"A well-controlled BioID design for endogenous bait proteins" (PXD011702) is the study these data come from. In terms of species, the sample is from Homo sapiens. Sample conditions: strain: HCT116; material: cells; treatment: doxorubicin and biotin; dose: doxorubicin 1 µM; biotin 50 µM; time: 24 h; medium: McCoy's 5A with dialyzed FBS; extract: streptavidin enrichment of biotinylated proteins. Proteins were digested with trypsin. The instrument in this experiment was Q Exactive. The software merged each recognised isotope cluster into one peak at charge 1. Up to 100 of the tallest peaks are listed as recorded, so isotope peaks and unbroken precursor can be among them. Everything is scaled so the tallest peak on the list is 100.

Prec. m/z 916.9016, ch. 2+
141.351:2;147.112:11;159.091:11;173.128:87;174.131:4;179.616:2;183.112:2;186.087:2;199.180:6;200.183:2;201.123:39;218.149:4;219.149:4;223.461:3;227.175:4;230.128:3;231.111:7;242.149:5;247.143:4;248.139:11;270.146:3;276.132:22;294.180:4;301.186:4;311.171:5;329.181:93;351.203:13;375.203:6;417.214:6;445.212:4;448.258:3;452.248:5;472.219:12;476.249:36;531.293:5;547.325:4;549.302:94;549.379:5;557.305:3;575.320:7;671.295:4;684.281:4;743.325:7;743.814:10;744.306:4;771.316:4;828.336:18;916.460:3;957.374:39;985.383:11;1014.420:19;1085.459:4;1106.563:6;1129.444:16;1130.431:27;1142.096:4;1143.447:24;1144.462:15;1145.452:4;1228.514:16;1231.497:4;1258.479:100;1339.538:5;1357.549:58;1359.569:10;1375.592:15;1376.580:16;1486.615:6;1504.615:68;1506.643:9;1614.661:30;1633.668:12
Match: SIQFVDWC(+305.07)PTGFK
Match confidence: strong, 90%
Other possibilities: none
Calculated monoisotopic mass: 1831.7909 Da
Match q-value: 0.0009
Residues the ladder does not order: S1-I2
Interpreted peaks:
| m/z | ion |
|---|---|
| 147.11 | y1+ |
| 294.18 | y2+ |
| 351.20 | y3+ |
| 452.25 | y4+ |
| 549.30 | y5+ |
| 957.37 | y6+ |
| 1143.45 | y7+ |
| 1258.48 | y8+ |
| 1357.55 | y9+ |
| 1504.62 | y10+ |
| 201.12 | b2+ |
| 329.18 | b3+ |
| 476.25 | b4+ |
| 575.32 | b5+ |
| 531.29 | y5-H2O+ |
| 1339.54 | y9-H2O+ |
| 1486.62 | y10-H2O+ |
| 744.31 | y10-NH3++ |
| 1614.66 | y11-H2O+ |
| 183.11 | b2-H2O+ |
| 311.17 | b3-H2O+ |
| 557.31 | b5-H2O+ |
| 173.13 | a2+ |
| 301.19 | a3+ |
| 547.33 | a5+ |
| 219.15 | internal FV-CO |
| 242.15 | internal IQ |
| 247.14 | internal FV |
| 248.14 | internal QF-CO |
| 276.13 | internal QF |
| 375.20 | internal QFV |
| 159.09 | imm. W |
| 174.13 | a2+ isotope |